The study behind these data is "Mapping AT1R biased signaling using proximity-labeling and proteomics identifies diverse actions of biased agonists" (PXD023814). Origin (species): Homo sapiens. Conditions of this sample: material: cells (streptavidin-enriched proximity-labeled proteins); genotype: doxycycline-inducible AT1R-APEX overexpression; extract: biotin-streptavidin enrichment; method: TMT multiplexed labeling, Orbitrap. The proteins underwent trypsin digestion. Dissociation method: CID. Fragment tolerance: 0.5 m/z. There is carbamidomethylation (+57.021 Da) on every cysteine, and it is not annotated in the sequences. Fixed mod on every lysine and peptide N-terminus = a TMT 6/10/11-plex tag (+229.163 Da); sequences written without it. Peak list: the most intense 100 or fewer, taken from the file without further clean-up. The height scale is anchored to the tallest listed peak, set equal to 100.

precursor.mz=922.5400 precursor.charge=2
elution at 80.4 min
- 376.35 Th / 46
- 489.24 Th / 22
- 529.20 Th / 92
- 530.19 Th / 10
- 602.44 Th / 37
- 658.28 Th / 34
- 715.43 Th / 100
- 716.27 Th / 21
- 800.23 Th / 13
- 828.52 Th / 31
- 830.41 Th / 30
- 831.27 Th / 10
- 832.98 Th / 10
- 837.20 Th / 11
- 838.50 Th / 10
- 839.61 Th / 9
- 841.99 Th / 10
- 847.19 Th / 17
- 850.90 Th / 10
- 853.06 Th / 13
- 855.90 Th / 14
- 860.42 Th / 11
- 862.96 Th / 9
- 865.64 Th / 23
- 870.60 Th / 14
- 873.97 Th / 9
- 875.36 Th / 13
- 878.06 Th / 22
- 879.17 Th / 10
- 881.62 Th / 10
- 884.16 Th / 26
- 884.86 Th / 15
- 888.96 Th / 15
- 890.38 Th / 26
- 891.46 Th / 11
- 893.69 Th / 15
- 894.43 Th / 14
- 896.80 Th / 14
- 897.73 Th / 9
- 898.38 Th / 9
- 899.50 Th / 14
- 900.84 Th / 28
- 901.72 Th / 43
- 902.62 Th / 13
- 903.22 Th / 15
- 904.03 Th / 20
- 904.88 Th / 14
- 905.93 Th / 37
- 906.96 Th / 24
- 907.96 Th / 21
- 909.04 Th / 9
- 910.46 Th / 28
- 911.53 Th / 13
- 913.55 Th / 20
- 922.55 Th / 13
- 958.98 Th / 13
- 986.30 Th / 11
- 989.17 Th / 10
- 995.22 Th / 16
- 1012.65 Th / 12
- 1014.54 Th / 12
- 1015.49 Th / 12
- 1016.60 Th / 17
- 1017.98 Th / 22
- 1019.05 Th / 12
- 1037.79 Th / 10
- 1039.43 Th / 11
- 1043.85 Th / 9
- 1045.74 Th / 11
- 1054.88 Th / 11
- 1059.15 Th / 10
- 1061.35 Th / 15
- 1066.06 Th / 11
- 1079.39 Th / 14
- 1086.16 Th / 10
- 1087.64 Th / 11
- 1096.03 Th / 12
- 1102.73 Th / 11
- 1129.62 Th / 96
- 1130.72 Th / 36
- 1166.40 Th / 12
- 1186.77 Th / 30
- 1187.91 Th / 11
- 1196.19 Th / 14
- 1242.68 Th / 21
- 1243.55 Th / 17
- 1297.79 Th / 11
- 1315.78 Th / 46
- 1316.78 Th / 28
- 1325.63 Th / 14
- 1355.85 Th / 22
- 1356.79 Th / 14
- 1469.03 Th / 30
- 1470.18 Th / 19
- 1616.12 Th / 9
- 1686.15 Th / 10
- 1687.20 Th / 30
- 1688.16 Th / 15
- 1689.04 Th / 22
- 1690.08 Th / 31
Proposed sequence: PSDEGLWDILIK
ID confidence: very likely
Other possibilities: none
Mods: only the fixed ones
Theoretical neutral mass: 1843.0497 Da
Precursor mass error: +8.5 ppm
Bonds covered: 8 of 11
Species: Homo sapiens
Observed mass: 1843.065 Da
Order not fixed by the main ion series: P1-D3, D8-I9
Interpreted peaks:
376.35,y1
489.24,y2
529.20,b3
530.19,b3+i
602.44,y3
658.28,b4
715.43,y4 or b5
828.52,b6
830.41,y5
831.27,y5+i
913.55,parent-H2O²⁺
1014.54,b7
1016.60,y6
1129.62,y7
1130.72,y7+i
1186.77,y8
1187.91,y8+i
1242.68,b9
1243.55,b9+i
1297.79,y9-H2O
1315.78,y9
1316.78,y9+i
1355.85,b10
1356.79,b10+i
1469.03,b11
1470.18,b11+i